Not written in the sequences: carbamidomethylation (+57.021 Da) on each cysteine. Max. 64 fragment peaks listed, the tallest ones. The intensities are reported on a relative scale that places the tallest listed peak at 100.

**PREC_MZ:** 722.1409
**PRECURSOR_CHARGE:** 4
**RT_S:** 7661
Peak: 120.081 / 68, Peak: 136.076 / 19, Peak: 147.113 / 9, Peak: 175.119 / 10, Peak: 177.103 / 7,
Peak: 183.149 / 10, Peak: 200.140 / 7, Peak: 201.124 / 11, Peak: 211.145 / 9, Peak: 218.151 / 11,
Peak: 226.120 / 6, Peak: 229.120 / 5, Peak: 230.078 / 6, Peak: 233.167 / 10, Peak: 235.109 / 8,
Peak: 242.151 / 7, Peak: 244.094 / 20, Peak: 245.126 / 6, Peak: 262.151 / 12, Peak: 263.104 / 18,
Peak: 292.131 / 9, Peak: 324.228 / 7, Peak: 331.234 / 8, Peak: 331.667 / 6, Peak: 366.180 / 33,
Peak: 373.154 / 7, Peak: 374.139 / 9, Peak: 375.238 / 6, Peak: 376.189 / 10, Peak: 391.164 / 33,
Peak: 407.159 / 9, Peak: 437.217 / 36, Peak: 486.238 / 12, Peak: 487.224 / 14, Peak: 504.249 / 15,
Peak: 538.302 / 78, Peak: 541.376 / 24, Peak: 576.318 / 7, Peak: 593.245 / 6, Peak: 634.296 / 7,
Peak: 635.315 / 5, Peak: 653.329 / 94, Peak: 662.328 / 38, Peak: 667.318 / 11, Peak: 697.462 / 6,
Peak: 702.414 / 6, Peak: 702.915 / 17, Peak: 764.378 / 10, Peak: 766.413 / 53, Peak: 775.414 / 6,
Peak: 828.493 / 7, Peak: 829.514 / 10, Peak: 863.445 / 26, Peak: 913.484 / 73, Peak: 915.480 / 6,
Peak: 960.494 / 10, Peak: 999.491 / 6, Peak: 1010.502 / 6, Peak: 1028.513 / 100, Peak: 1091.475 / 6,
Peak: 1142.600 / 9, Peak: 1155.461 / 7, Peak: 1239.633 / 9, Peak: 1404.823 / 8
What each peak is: y1 147.113, y2 218.151, y3 331.234, y5 541.376, y7 697.462, y13^2+ 702.414, b2 229.120, b3 366.180, b4 437.217, b6 662.328, b6^2+ 331.667, b7 775.414, b9 960.494, y2-H2O 200.140, a2 201.124, internal IPI 324.228, internal FDI 376.189, internal PIDHL 576.318, imm F 120.081
Peptide: DLHAPQIQGFFDIPIDHLMGVPILAK (prob. 0.99)
PTMs: none; Chemical formula: C135H209N33O35S; Monoisotopic mass: 2884.5310 Da; Precursor mass error: +1.2 ppm; Intensity explained: 27%; Bond coverage: 12 of 25; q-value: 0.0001; Protein: Ribose-phosphate pyrophosphokinase (prs, P65236); Residues: 135-160; Precursor neutral mass: 2884.534 Da; Specificity: one end was not made by the enzyme; Residues whose order the peaks leave open: D1-L2, P5-Q6, Q8-G9, F10-I13, P14-M19, G20-V21, P22-I23

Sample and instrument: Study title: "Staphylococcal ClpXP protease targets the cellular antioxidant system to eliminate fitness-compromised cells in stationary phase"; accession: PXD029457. Source species: Staphylococcus aureus. Enzyme used for proteolysis: trypsin. What were the spectra measured on? Orbitrap Fusion Lumos.